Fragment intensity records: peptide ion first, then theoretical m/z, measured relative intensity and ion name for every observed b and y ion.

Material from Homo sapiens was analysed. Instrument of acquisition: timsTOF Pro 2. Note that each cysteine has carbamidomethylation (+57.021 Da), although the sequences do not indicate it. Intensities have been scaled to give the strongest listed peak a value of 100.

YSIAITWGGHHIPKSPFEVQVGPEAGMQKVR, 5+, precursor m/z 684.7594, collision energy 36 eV
<pre>
> peak 251.103 40 <b2>
> peak 274.187 37 <y2>
> peak 359.705 34 <y6^2>
> peak 364.187 9 <b3>
> peak 395.224 33 <y7^2>
> peak 402.282 68 <y3>
> peak 508.271 75 <y9^2>
> peak 530.341 16 <y4>
> peak 536.782 100 <y10^2>
> peak 548.308 30 <b5>
> peak 586.316 37 <y11^2>
> peak 649.356 17 <b6>
> peak 650.346 19 <y12^2>
> peak 661.381 21 <y5>
> peak 718.403 64 <y6>
> peak 764.401 22 <y14^2>
> peak 789.440 34 <y7>
> peak 835.435 16 <b7>
> peak 886.462 35 <y16^2>
> peak 918.483 29 <y8>
> peak 1015.535 29 <y9>
> peak 1072.557 46 <y10>
> peak 1171.625 9 <y11>
> peak 1174.613 19 <b21^2>
> peak 1299.684 18 <y12>
> peak 1398.752 33 <y13>
</pre>

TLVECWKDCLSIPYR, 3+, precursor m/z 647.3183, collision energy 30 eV
<pre>
> peak 215.139 37 <b2>
> peak 435.235 100 <y3>
> peak 454.737 33 <y7^2>
> peak 548.319 16 <y4>
> peak 576.298 36 <y9^2>
> peak 596.760 45 <b9^2>
> peak 635.351 29 <y5>
> peak 669.337 44 <y10^2>
> peak 748.435 26 <y6>
> peak 749.352 37 <y11^2>
> peak 813.874 24 <y12^2>
> peak 863.408 55 <y13^2>
> peak 908.466 38 <y7>
> peak 1023.493 16 <y8>
> peak 1151.588 25 <y9>
> peak 1337.667 8 <y10>
> peak 1497.698 17 <y11>
</pre>

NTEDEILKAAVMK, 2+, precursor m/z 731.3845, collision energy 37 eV
<pre>
> peak 147.113 81 <y1>
> peak 278.153 27 <y2>
> peak 345.140 25 <b3>
> peak 377.222 26 <y3>
> peak 448.259 32 <y4>
> peak 460.167 14 <b4>
> peak 519.296 100 <y5>
> peak 589.210 32 <b5>
> peak 647.391 76 <y6>
> peak 702.294 31 <b6>
> peak 760.475 33 <y7>
> peak 815.378 12 <b7>
> peak 873.559 49 <y8>
> peak 1002.602 57 <y9>
> peak 1014.510 61 <b9>
> peak 1085.547 26 <b10>
> peak 1117.629 25 <y10>
> peak 1184.616 50 <b11>
> peak 1246.671 63 <y11>
> peak 1315.656 49 <b12>
> peak 1347.719 12 <y12>
</pre>

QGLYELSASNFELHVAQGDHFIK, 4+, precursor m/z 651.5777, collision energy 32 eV
<pre>
> peak 407.265 47 <y3>
> peak 462.235 15 <b4>
> peak 544.324 15 <y4>
> peak 576.301 29 <y10^2>
> peak 591.277 92 <b5>
> peak 632.844 59 <y11^2>
> peak 659.351 100 <y5>
> peak 697.365 33 <y12^2>
> peak 716.373 36 <y6>
> peak 770.899 73 <y13^2>
> peak 844.431 60 <y7>
> peak 871.436 36 <y15^2>
> peak 915.468 53 <y8>
> peak 950.471 18 <y17^2>
> peak 1014.537 75 <y9>
> peak 1151.596 15 <y10>
> peak 1210.574 55 <b11>
> peak 1452.701 18 <b13>
</pre>

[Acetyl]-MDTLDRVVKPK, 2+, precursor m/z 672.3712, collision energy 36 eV
<pre>
> peak 244.166 63 <y2>
> peak 372.261 46 <y3>
> peak 390.133 100 <b3>
> peak 503.217 11 <b4>
> peak 774.345 10 <b6>
> peak 841.525 21 <y7>
> peak 873.413 41 <b7>
> peak 954.609 23 <y8>
> peak 972.482 24 <b8>
> peak 1055.657 20 <y9>
> peak 1100.577 38 <b9>
> peak 1170.684 23 <y10>
</pre>

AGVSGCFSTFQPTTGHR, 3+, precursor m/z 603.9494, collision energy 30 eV
<pre>
> peak 312.178 5 <y2>
> peak 315.166 23 <b4>
> peak 334.677 16 <y6^2>
> peak 369.199 7 <y3>
> peak 372.188 18 <b5>
> peak 470.247 23 <y4>
> peak 532.218 22 <b6>
> peak 571.295 36 <y5>
> peak 639.815 21 <y11^2>
> peak 668.347 100 <y6>
> peak 719.830 26 <y12^2>
> peak 766.319 19 <b8>
> peak 796.406 11 <y7>
> peak 943.474 7 <y8>
> peak 1044.522 15 <y9>
> peak 1131.554 26 <y10>
> peak 1278.623 12 <y11>
</pre>

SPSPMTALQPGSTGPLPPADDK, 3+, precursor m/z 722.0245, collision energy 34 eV
<pre>
> peak 577.788 47 <y12^2>
> peak 642.309 49 <y6>
> peak 1010.515 23 <y10>
> peak 1154.569 100 <y12>
</pre>

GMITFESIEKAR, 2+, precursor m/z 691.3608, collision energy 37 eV
<pre>
> peak 246.156 72 <y2>
> peak 302.153 75 <b3>
> peak 374.251 51 <y3>
> peak 403.201 49 <b4>
> peak 503.294 47 <y4>
> peak 550.269 32 <b5>
> peak 616.378 68 <y5>
> peak 703.410 69 <y6>
> peak 832.452 100 <y7>
> peak 979.521 84 <y8>
> peak 1080.568 51 <y9>
> peak 1193.652 29 <y10>
</pre>

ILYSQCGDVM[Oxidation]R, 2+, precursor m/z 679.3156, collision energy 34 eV
<pre>
> peak 227.175 48 <b2>
> peak 322.154 44 <y2>
> peak 390.239 81 <b3>
> peak 421.223 26 <y3>
> peak 477.271 36 <b4>
> peak 536.250 62 <y4>
> peak 593.271 37 <y5>
> peak 753.302 78 <y6>
> peak 765.360 26 <b6>
> peak 822.381 60 <b7>
> peak 881.360 27 <y7>
> peak 937.408 66 <b8>
> peak 968.392 92 <y8>
> peak 1131.456 100 <y9>
> peak 1244.540 13 <y10>
</pre>